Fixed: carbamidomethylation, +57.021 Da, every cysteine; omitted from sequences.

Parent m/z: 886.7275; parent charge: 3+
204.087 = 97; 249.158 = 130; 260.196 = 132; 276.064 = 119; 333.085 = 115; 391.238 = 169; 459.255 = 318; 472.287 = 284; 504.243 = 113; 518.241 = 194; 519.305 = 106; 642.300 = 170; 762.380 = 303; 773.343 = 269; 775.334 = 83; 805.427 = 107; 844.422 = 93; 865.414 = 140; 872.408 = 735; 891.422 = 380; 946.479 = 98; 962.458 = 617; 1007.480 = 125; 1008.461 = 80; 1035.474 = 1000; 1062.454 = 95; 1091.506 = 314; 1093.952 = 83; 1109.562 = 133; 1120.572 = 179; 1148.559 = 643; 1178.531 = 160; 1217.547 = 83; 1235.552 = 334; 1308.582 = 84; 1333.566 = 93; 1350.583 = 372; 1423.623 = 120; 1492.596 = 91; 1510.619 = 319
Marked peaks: 1035.474 = b8, 872.408 = b7, 1148.559 = b9, 962.458 = y8, 891.422 = y7, 1350.583 = y12, 1235.552 = y11, 1510.619 = y13, 1091.506 = y9, 762.380 = y6, 773.343 = b6, 518.241 = b8^2, 642.300 = b5, 391.238 = y3, 1178.531 = y10, 260.196 = y2, 1007.480 = a8, 1423.623 = b11, 276.064 = int CD, 333.085 = int CDG, 1333.566 = y12-NH3, 1492.596 = y13-H2O, 1308.582 = b10, 1217.547 = y11-H2O, 775.334 = b13-H2O^2
What it could be:
- LCRPDMVYICDGSEAENEQMLK (prob. 0.99)
Formula: C109H176N30O39S4
Intensity explained: 77%
Bonds covered: 14 of 21
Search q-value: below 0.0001
Source protein: Phosphoenolpyruvate carboxykinase [GTP] (100115526, A0A7M7G288)
Precursor neutral mass: 2657.161 Da
Order taken from the database: L1-D5, N17-Q19, L21-K22

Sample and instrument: Derived from Nasonia vitripennis. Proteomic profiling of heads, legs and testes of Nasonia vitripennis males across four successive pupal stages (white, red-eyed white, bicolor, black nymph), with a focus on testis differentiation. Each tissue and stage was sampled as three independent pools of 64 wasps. Proteolytic enzyme: trypsin. What were the spectra measured on? Q Exactive HF.